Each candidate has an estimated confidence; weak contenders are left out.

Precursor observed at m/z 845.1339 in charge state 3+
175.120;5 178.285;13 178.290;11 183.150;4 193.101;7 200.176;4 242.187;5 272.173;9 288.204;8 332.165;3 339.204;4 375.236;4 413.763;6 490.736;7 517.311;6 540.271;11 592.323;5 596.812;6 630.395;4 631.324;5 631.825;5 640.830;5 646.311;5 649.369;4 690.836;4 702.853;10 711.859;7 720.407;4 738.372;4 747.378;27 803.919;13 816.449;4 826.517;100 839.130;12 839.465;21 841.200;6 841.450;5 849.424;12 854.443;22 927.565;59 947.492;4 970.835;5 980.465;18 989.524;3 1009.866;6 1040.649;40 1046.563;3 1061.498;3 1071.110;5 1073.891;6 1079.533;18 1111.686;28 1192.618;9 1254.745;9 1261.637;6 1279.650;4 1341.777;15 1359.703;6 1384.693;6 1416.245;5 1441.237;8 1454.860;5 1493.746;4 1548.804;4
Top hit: ALHQAAAGEMVLSE[Methyl]ALTPVLAASLR, 0.90
Modifications: methylation on E14 | Error: +2.6 ppm | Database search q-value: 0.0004 | Protein match: Nitrate/nitrite response regulator protein NarL (narL, P0AF30) | Protein positions: 119-143 | Protein's organism: Escherichia coli | Observed mass: 2532.380 Da | Stretches of unproven order: A1-A6, A7-E9, P18-V19
Annotation: [(175.12, "y1"), (288.20, "y2"), (375.24, "y3"), (517.31, "y5"), (630.40, "y6"), (826.52, "y8"), (413.76, "y8 2+"), (927.57, "y9"), (1040.65, "y10"), (1111.69, "y11"), (1254.75, "y12"), (1341.78, "y13"), (1454.86, "y14"), (592.32, "b6"), (849.42, "b9"), (980.47, "b10"), (490.74, "b10 2+"), (1079.53, "b11"), (540.27, "b11 2+"), (1192.62, "b12"), (596.81, "b12 2+"), (1279.65, "b13"), (711.86, "b14 2+"), (1493.75, "b15"), (747.38, "b15 2+"), (803.92, "b16 2+"), (854.44, "b17 2+"), (1261.64, "b13-H2O"), (631.32, "b13-H2O 2+"), (702.85, "b14-H2O 2+"), (738.37, "b15-H2O 2+"), (839.13, "precursor-H2O 3+"), (839.47, "precursor-NH3 3+"), (631.83, "b13-H2O 2+ 13C")]

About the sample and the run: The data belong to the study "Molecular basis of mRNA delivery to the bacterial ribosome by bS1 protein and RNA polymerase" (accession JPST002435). The analysed material came from Escherichia coli. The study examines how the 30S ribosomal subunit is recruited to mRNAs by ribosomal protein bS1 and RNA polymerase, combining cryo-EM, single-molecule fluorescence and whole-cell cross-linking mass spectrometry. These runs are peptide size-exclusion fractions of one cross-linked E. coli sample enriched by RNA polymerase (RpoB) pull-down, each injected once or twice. The sample: fraction: peptide SEC fraction 6. The peptides result from digestion with trypsin. Run on Orbitrap Fusion Lumos, fragmented with HCD.